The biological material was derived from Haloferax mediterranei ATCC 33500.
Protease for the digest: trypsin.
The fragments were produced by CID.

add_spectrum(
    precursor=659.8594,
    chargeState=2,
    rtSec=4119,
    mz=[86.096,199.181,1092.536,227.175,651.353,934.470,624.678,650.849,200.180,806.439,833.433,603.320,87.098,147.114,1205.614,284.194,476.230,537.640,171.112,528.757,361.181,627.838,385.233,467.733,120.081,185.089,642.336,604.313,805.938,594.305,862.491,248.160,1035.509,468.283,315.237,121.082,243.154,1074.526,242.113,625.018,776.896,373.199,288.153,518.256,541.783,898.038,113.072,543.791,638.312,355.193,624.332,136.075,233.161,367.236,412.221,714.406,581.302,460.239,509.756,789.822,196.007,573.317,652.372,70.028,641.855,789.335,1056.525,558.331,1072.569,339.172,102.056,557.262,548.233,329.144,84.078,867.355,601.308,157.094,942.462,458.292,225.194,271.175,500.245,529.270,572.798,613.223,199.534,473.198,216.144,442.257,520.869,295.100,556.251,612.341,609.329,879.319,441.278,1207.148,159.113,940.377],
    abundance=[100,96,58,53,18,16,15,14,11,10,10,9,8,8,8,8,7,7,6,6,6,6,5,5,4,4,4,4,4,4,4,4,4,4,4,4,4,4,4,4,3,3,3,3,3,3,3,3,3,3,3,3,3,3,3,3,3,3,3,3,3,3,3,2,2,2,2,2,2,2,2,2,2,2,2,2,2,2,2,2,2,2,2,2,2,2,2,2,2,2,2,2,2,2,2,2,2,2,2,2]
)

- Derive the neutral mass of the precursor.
  Neutral mass: 1317.704 Da; formula: (m/z − 1.00728) × 2.

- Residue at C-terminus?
  K (lysine).

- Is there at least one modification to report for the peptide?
  None to report.

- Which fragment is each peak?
  86.096 imm. L/I
102.056 imm. E
147.114 y1
171.112 int. LG
199.181 a2
227.175 b2
248.160 y2
284.194 b3
367.236 b4-18
467.733 y8^2+
468.283 b5-18
509.756 y9-17^2+
518.256 y9^2+
594.305 y11-18^2+
601.308 b6
603.320 y11^2+
650.849 precursor-18^2+
651.353 precursor-17^2+
714.406 b7
833.433 y7
934.470 y8
1035.509 y9
1074.526 y10-18
1092.536 y10
1205.614 y11

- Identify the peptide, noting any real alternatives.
  ILGTTDLEDLTK [99%]

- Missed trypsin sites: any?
  Missed sites: 0.

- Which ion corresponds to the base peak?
  You are looking at imm. L/I at m/z 86.096, which corresponds to the immonium ion of leucine or isoleucine.

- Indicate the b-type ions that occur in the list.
  b2, b3, b6 and b7.

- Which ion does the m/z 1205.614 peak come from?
  Assignment for m/z 1205.614: y11, i.e. the last 11 residues (LGTTDLEDLTK), charge 1+.